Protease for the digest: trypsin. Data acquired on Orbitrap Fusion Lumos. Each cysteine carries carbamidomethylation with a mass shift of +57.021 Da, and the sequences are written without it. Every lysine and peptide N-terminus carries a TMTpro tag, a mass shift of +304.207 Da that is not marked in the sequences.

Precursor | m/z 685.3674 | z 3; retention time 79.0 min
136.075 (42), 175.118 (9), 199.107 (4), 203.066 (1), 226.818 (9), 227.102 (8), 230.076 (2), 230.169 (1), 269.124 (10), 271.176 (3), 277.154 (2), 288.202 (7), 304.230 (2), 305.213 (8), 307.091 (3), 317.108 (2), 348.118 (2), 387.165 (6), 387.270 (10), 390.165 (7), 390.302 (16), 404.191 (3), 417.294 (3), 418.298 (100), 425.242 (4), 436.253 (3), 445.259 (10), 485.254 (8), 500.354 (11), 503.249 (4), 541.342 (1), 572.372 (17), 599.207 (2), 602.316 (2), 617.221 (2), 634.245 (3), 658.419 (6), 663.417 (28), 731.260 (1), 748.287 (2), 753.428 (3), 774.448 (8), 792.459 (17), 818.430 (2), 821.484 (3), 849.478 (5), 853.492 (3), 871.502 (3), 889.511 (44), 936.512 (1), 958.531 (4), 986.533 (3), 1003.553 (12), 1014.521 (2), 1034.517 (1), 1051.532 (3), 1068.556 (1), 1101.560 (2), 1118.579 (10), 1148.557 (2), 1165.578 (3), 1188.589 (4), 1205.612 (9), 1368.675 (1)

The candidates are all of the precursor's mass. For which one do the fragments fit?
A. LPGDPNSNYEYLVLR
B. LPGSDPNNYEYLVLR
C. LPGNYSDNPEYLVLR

Option: C; peptide: LPGNYSDNPEYLVLR.

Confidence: 99%
Assignments: 136.075 = Imm-Y, 175.118 = y1, 199.107 = int PE-CO, 203.066 = int SD, 227.102 = int PE, 230.076 = int DN, 269.124 = int PGN, 271.176 = y2-NH3, 277.154 = int YL, 288.202 = y2, 305.213 = cleaved tag, 317.108 = int SDN, 387.270 = y3, 390.165 = int PEY, 390.302 = a1, 418.298 = b1, 436.253 = y7-H2O++, 445.259 = y7++, 500.354 = y4, 503.249 = int PEYL, 572.372 = b3, 602.316 = int PEYLV, 634.245 = int PGNYSD, 663.417 = y5, 774.448 = y6-H2O, 792.459 = y6, 821.484 = a5, 849.478 = b5, 871.502 = y7-H2O, 889.511 = y7, 936.512 = b6, 986.533 = y8-NH3, 1003.553 = y8, 1034.517 = b7-NH3, 1051.532 = b7, 1101.560 = y9-NH3, 1118.579 = y9, 1148.557 = b8-NH3, 1165.578 = b8, 1188.589 = y10-NH3, 1205.612 = y10, 1368.675 = y11